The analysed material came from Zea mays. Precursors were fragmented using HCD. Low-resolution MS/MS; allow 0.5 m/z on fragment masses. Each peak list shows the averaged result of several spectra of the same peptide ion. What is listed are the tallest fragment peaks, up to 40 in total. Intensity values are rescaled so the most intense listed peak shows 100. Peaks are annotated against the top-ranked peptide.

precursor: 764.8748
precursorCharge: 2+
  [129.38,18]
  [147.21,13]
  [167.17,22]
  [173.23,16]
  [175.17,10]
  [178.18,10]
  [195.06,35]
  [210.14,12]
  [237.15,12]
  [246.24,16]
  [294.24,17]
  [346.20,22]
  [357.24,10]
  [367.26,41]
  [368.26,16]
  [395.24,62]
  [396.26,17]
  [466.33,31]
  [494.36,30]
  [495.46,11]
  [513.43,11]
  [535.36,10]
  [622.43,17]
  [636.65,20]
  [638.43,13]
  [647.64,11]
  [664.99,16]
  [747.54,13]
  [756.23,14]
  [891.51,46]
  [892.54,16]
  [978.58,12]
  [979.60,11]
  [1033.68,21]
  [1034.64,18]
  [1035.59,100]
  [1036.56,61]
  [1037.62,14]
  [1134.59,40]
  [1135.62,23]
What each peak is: 1035.59 = y10; 395.24 = b4; 1036.56 = y10 iso1; 891.51 = y8; 367.26 = a4; 1134.59 = y11; 466.33 = a5; 494.36 = b5; 1135.62 = y11 iso1; 636.65 = y12++; 396.26 = b4 iso1; 622.43 = y5; 664.99 = y13++; 246.24 = y2; 892.54 = y8 iso1; 173.23 = a2; 756.23 = parent-H2O++; 147.21 = y1; 638.43 = b7; 978.58 = y9; 495.46 = b5 iso1; 357.24 = y3-H2O; 535.36 = y4
Ranking:
#1 SIGHVGSPTASC[Carbamidomethyl]EVK	0.99
Formula: C63H105N19O23S
Intensity explained: 70%
Bond coverage: 10 of 14